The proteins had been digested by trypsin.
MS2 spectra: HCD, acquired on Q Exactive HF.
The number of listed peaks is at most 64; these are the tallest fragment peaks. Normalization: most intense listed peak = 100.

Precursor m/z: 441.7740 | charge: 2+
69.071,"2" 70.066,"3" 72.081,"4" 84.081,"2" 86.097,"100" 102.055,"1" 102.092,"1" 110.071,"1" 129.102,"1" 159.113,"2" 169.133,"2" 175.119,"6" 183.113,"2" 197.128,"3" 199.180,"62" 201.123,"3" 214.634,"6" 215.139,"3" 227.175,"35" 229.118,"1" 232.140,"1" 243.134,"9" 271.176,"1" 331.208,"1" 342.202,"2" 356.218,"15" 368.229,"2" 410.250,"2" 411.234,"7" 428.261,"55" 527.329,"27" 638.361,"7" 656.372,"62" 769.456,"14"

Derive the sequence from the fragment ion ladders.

From precursor m/z 441.7740 and charge 2+, the neutral mass comes to 881.533 Da.

y-ion ladder, read starting at the C-terminus, from H2O plus a proton (19.018):
y1 175.119: +156.101 = R
y2 232.140: +57.021 = G
y3 331.208: +99.068 = V
y4 428.261: +97.053 = P
y5 527.329: +99.068 = V
y6 656.372: +129.043 = E
y7 769.456: +113.084 = L/I
Last y ion to whole peptide (MH+): 113.08 = L/I

In the b series, reading runs from the N-terminus and begins at a proton (1.007):
b2 227.175: +226.168 = possibly L/I + L/I
b3 356.218: +129.043 = E

Result: ILEVPVGR, 881.533 Da (calculated). Telling L from I takes more than these masses.

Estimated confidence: near certain
Fragment ions: 70.066: imm(P), 72.081: imm(V), 86.097: imm(L/I), 102.055: imm(E), 169.133: internal VP-CO, 175.119: y1, 197.128: internal VP, 199.180: a2, 201.123: internal EV-CO, 214.634: y4^2+, 215.139: internal LE-CO, 227.175: b2, 229.118: internal EV, 232.140: y2, 243.134: internal LE, 331.208: y3, 342.202: internal LEV, 356.218: b3, 410.250: y4-H2O, 411.234: y4-NH3, 428.261: y4, 527.329: y5, 638.361: y6-H2O, 656.372: y6, 769.456: y7